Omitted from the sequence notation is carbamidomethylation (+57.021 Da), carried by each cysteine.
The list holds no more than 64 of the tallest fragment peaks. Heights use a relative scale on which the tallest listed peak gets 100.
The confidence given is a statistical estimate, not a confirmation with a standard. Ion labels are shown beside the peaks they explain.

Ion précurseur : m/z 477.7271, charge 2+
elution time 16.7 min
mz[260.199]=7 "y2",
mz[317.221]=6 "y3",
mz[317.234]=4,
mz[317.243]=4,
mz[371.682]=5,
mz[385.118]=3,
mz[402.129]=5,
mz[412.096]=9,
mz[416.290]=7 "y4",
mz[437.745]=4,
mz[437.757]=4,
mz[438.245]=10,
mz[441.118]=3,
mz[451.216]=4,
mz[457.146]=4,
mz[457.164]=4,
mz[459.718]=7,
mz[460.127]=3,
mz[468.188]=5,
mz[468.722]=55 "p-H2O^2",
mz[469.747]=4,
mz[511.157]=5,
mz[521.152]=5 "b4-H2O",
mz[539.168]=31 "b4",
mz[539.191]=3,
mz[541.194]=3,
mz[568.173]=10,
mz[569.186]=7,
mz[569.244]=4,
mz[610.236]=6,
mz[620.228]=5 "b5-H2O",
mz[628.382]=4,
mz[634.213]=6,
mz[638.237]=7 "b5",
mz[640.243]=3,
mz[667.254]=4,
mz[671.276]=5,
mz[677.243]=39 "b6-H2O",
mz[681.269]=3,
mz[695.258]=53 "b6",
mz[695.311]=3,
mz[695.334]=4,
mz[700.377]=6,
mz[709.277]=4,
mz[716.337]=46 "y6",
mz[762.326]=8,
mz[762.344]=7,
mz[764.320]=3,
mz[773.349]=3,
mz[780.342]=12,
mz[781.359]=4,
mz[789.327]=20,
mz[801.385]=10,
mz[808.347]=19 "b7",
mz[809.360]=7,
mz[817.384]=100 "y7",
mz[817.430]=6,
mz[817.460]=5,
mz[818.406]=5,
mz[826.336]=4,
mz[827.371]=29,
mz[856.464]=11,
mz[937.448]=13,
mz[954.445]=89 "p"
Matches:
  HTGY[Phospho]VGLK (secure, 99%)
Elemental formula: C40H64N11O14P; Error: +2.6 ppm; Matched intensity: 60%; Protein: Ubiquitin carboxyl-terminal hydrolase 7 (USP7, Q93009); Taxon: Homo sapiens

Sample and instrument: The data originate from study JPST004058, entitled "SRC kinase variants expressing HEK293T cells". The origin of the sample is Homo sapiens. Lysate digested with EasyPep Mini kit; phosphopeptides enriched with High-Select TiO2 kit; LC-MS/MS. Digestion: trypsin.